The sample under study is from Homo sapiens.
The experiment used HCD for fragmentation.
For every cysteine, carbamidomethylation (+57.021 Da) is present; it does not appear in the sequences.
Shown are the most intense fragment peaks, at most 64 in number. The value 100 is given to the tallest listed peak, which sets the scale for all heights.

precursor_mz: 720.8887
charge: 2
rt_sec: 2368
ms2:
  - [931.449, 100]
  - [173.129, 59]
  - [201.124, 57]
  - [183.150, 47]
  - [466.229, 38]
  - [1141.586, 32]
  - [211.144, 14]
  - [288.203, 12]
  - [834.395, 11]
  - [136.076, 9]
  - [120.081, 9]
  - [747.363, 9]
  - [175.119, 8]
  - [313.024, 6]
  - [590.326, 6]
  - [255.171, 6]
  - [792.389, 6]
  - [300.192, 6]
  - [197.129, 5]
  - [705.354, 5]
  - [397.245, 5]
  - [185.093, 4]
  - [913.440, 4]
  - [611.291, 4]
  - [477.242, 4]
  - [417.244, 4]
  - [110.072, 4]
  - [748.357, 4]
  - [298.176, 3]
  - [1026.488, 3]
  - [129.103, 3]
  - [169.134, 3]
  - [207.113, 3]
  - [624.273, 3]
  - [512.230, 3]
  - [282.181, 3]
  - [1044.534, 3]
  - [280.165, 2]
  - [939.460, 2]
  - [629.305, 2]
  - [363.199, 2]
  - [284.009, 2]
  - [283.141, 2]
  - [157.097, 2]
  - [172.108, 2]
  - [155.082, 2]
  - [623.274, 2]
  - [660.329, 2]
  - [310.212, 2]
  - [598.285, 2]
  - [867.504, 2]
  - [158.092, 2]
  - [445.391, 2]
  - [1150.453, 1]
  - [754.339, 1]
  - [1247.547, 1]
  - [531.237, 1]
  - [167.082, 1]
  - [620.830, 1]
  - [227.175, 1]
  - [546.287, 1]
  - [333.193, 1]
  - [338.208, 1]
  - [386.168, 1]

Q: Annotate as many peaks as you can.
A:
* 931.45 = y8
* 173.13 = a2
* 201.12 = b2
* 183.15 = int(PI-CO)
* 466.23 = y8++
* 1141.59 = y10
* 211.14 = int(PI)
* 288.20 = y2
* 834.40 = y7
* 747.36 = y6
* 175.12 = y1
* 300.19 = b3
* 197.13 = int(VP)
* 397.25 = b4
* 185.09 = int(PS)
* 913.44 = y8-H2O
* 417.24 = y3
* 298.18 = int(IPS)
* 169.13 = int(VP-CO)
* 282.18 = b3-H2O
* 1044.53 = y9
* 280.17 = int(IPS-H2O)
* 157.10 = int(PS-CO)
* 660.33 = y5
* 310.21 = int(IVP)
* 158.09 = y1-NH3
* 167.08 = int(PS-H2O)
* 620.83 = y11++
* 546.29 = y4
* 386.17 = int(PSSN)

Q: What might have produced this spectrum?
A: SIVPIPSSNEEIR
Match confidence: 0.99